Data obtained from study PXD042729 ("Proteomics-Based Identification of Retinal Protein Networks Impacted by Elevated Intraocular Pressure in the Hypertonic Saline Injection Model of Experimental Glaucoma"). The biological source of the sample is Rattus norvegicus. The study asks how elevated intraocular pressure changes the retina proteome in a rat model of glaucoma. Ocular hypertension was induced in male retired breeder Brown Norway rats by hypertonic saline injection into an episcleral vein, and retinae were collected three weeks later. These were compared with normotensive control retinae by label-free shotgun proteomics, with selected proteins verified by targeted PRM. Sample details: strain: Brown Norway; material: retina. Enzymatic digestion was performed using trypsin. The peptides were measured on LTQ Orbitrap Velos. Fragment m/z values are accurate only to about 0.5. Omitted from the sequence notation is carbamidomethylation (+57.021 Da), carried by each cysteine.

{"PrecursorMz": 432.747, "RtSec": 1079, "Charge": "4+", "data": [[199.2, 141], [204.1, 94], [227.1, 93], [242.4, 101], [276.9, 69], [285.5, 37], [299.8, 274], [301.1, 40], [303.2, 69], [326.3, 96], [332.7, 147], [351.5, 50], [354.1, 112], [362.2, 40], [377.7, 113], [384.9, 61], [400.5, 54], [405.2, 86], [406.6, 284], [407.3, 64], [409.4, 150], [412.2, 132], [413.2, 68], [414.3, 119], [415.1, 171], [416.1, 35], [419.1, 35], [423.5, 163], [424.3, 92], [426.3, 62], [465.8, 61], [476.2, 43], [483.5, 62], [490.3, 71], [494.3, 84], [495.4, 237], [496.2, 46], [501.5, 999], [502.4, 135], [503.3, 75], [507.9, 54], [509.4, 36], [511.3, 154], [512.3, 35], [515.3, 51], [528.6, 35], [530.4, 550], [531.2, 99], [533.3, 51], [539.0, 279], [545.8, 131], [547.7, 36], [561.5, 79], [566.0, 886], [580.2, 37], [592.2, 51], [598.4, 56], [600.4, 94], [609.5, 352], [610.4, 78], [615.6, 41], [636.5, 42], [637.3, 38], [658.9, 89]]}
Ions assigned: 303.2 y2 +KR, 530.4 y9(2+), 354.1 y9(3+), 566.0 y10(2+) +A, 377.7 y10(3+), 609.5 y11(2+) +S, 658.9 y12(2+) +V, 501.5 y14(3+) +GQ, 227.1 b2 +LL, 412.2 b4 +GQ, 511.3 b5 +V, 598.4 b6 +S, 414.3 y3-17, 494.3 b5-17, 199.2 a2, 512.3 b5+i
Rank 1: LLGQVSAEDLAAEKKR
Probability: 99%
Mods: none
Calculated mass: 1726.9577 Da
Share of listed intensity explained: 48%
Backbone bonds with an ion: 6 of 15
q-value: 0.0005